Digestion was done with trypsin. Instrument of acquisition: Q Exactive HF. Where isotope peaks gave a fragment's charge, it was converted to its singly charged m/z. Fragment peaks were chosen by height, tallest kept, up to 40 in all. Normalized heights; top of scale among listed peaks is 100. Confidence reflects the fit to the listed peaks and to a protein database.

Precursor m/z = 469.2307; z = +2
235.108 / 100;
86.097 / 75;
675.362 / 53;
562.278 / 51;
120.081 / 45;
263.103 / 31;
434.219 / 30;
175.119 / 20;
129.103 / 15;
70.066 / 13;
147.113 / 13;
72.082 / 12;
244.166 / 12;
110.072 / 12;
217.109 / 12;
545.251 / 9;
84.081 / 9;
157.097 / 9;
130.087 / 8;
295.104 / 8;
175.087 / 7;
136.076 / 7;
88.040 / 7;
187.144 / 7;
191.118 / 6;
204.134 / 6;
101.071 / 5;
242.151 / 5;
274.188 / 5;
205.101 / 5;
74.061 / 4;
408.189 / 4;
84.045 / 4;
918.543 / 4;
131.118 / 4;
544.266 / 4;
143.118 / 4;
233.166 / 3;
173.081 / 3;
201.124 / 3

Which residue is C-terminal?
Arginine [R].

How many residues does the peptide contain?
Residue count: 7.

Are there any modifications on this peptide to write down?
Yes: carbamidomethylation on C5.

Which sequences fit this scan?
DFLQC[Carbamidomethyl]VR - almost certain, 99%

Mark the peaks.
- 175.119: y1+
- 274.188: y2+
- 434.219: y3+
- 562.278: y4+
- 675.362: y5+
- 263.103: b2+
- 544.266: y4-H2O+
- 545.251: y4-NH3+
- 88.040: a1+
- 235.108: a2+
- 242.151: internal LQ
- 72.082: imm V
- 84.045: imm Q-NH3
- 86.097: imm L/I
- 101.071: imm Q
- 120.081: imm F